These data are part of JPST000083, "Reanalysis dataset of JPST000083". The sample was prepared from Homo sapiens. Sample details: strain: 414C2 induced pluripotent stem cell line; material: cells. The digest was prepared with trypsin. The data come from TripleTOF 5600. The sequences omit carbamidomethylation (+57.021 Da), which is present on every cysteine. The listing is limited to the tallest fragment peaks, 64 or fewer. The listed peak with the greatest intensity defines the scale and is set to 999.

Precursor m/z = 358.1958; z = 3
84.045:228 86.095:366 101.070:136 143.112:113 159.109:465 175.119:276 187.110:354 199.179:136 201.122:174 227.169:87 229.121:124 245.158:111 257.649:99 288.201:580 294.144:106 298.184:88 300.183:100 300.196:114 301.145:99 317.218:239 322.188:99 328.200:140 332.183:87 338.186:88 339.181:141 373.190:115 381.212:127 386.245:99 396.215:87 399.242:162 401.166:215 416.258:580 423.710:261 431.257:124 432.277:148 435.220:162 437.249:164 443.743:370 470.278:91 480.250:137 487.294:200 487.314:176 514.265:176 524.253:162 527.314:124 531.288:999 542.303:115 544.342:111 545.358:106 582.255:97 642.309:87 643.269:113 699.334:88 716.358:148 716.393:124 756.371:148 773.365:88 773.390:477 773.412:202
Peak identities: {"y1": 175.119, "y2": 288.201, "y3": 416.258, "y4": 531.288, "y6": 716.358, "y7": 773.390, "y8++": 443.743, "b2": 187.110, "b3": 300.196, "b6": 542.303, "y3-NH3": 399.242, "y4-NH3": 514.265, "y5-NH3": 642.309, "y6-NH3": 699.334, "y7-NH3": 756.371, "y8-NH3++": 435.220, "immonium Q-NH3": 84.045, "immonium L/I": 86.095, "immonium Q": 101.070}
Ranking:
1. SVLGGQDQLR | 99%
Mods: none
Elemental formula: C44H77N15O16
Theoretical neutral mass: 1071.5673 Da
Mass error: -1.6 ppm
Species: Homo sapiens
Order not fixed by the main ion series: S1-V2, G5-Q6